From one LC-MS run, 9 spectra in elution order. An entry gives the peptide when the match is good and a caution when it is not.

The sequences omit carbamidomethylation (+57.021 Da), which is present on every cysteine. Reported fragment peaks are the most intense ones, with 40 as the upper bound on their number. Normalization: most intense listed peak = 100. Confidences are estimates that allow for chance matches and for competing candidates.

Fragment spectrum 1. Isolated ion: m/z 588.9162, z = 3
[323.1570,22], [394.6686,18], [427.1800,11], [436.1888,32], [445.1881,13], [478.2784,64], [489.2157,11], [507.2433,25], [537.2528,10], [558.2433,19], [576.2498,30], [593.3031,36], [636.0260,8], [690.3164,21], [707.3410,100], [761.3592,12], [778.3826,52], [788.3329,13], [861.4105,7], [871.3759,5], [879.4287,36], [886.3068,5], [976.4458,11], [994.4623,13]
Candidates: {"HTGPNS(+79.97)PDTANDGFVR": 0.65, "HT(+79.97)GPNSPDTANDGFVR": 0.25}
The site of the modification is ambiguous.
Peak identities, assuming the first:
mz,ion
394.6686,b8-H3PO4²⁺
445.1881,b9-H3PO4²⁺
478.2784,y4
489.2157,b5-H2O
537.2528,y10-H2O²⁺
576.2498,b6-H3PO4
593.3031,y5
690.3164,y6-NH3
707.3410,y6
761.3592,y7-NH3
778.3826,y7
788.3329,b8-H3PO4
861.4105,y8-H2O
879.4287,y8
886.3068,b8
976.4458,y9-H2O
994.4623,y9

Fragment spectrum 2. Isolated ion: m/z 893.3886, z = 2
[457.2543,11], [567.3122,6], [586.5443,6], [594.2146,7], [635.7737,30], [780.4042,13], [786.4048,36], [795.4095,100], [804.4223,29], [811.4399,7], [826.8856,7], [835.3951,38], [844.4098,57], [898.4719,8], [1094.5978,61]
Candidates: {"RNSS(+79.97)S(+79.97)PVSPASVPGQR": 0.40, "RNS(+79.97)SS(+79.97)PVSPASVPGQR": 0.40}
The site of the modification is ambiguous.
Peak identities, assuming the first:
mz,ion
457.2543,y4
594.2146,b5-H3PO4
811.4399,y8
844.4098,parent-H3PO4²⁺
898.4719,y9
1094.5978,y11

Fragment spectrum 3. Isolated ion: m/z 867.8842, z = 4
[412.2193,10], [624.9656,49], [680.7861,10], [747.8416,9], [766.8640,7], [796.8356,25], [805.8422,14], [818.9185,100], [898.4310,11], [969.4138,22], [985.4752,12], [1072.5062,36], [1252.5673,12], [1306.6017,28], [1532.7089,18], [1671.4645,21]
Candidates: {"RTNSDSALHQSTMT(+79.97)PTQPESFSSGSQDVHQK": 0.15, "RTNSDS(+79.97)ALHQSTMTPTQPESFSSGSQDVHQK": 0.10, "RTNS(+79.97)DSALHQSTMTPTQPESFSSGSQDVHQK": 0.10, "RTNSDSALHQS(+79.97)TMTPTQPESFSSGSQDVHQK": 0.10}
The site of the modification is ambiguous.
Peak identities, assuming the first:
mz,ion
766.8640,y14²⁺
796.8356,b14-H2O²⁺
805.8422,b14²⁺
898.4310,y8
985.4752,y9
1072.5062,y10
1306.6017,y12
1532.7089,y14

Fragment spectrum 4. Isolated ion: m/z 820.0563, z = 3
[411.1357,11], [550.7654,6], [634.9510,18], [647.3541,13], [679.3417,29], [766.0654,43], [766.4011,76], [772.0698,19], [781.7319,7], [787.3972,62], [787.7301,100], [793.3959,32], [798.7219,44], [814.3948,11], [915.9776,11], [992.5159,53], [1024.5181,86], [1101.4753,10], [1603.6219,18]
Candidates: {"SRS(+79.97)PGPPQVDGTPTM(+15.99)SLERPPR": 0.55}
Peak identities:
mz,ion
411.1357,b3
679.3417,y12²⁺
787.3972,parent-H3PO4³⁺
787.7301,parent-H3PO4³⁺+i
798.7219,parent-CH4SO³⁺
814.3948,parent-NH3³⁺
992.5159,y19-CH4SO²⁺
1024.5181,y19²⁺
1101.4753,b10

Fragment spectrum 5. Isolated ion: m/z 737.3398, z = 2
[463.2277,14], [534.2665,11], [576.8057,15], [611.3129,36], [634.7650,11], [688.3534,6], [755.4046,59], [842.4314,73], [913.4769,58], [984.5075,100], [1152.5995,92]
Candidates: {"GPS(+79.97)PAAASPEGSPLR": 0.90}
Molecular formula: C59H97N18O24P
Peak identities:
mz,ion
463.2277,b6-H3PO4
534.2665,b7-H3PO4
576.8057,y12²⁺
611.3129,y13-H3PO4²⁺
688.3534,parent-H3PO4²⁺
755.4046,y7
842.4314,y8
913.4769,y9
984.5075,y10
1152.5995,y12

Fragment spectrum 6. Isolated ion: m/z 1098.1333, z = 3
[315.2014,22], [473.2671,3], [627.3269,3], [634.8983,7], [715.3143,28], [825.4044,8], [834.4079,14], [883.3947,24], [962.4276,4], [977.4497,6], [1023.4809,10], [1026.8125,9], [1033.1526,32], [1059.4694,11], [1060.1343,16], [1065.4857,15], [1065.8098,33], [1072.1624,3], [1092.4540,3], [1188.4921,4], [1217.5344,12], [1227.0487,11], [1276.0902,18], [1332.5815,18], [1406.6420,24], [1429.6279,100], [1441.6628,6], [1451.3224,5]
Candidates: {"KSS(+79.97)FNVSDVARPEAAGS(+79.97)PPEEGGCTEGTPAK": 0.30, "KS(+79.97)SFNVSDVARPEAAGS(+79.97)PPEEGGCTEGTPAK": 0.30, "KSSFNVS(+79.97)DVARPEAAGS(+79.97)PPEEGGCTEGTPAK": 0.20}
The site of the modification is ambiguous.
Peak identities, assuming the first:
mz,ion
315.2014,y3
473.2671,y5
715.3143,y14²⁺
883.3947,b17-H3PO4²⁺
962.4276,y20-H3PO4²⁺
977.4497,y10
1065.4857,parent-H3PO4³⁺
1092.4540,parent-NH3³⁺
1217.5344,y12-H2O
1276.0902,y26-H3PO4²⁺
1332.5815,y13
1406.6420,y28-H3PO4²⁺
1429.6279,y14

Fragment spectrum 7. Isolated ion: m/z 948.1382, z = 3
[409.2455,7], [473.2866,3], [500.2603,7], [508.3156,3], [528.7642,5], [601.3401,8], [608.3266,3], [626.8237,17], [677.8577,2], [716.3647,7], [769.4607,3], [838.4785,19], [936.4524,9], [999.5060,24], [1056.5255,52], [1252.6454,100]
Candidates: {"(+42.01)-ALVTVSRS(+79.97)PPGSGASTPVGPWDQAVQR": 0.80, "(+42.01)-ALVT(+79.97)VSRSPPGSGASTPVGPWDQAVQR": 0.05}
The site of the modification is ambiguous.
Peak identities, assuming the first:
mz,ion
409.2455,b4-H2O
473.2866,y4
500.2603,y8²⁺
508.3156,b5-H2O
528.7642,y9²⁺
601.3401,y5
626.8237,y11²⁺
716.3647,y6
769.4607,b7
838.4785,b8-H3PO4
936.4524,b8
999.5060,y8
1056.5255,y9
1252.6454,y11

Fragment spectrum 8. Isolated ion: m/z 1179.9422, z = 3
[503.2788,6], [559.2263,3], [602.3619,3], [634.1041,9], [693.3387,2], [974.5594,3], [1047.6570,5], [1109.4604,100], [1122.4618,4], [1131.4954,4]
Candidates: {"KPVLPALTINPTIAEGPS(+79.97)PTSEGASEANLVDLQK": 0.30, "KPVLPALTINPTIAEGPSPTSEGAS(+79.97)EANLVDLQK": 0.10, "KPVLPALTINPTIAEGPSPTS(+79.97)EGASEANLVDLQK": 0.10}
The site of the modification is ambiguous.
Peak identities, assuming the first:
mz,ion
503.2788,y4
602.3619,y5
1047.6570,b10

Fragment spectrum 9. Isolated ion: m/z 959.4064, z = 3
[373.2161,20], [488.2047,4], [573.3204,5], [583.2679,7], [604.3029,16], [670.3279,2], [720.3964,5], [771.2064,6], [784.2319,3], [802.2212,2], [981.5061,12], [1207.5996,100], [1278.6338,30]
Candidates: {"QITQEEDDS(+79.97)DEEVAPENFFSLPEK": 0.45, "QIT(+79.97)QEEDDSDEEVAPENFFSLPEK": 0.10}
The site of the modification is ambiguous.
Peak identities, assuming the first:
mz,ion
573.3204,y5
583.2679,b5-NH3
604.3029,y10²⁺
720.3964,y6
981.5061,y8
1207.5996,y10
1278.6338,y11

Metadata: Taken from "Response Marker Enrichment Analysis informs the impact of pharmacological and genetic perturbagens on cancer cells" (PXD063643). Derived from Homo sapiens. This study builds and validates an enrichment method, Response Marker Enrichment Analysis, for inferring the effects of drugs on cancer cells from proteomics data. In this phosphoproteomics set, three acute myeloid leukaemia cell lines (P31/FUJ, MV4-11, HL-60) were treated with cytarabine for 2, 6 or 24 hours or left as controls, in triplicate, to build compound activity marker signatures. Experimental condition: strain: MV4-11; material: acute myeloid leukaemia cell line cells; health: acute myeloid leukaemia; treatment: cytarabine; dose: 2 µM; time: 6 h; extract: phosphopeptide enrichment (TiO2). Digestion was done with trypsin. Spectrometer: Q Exactive.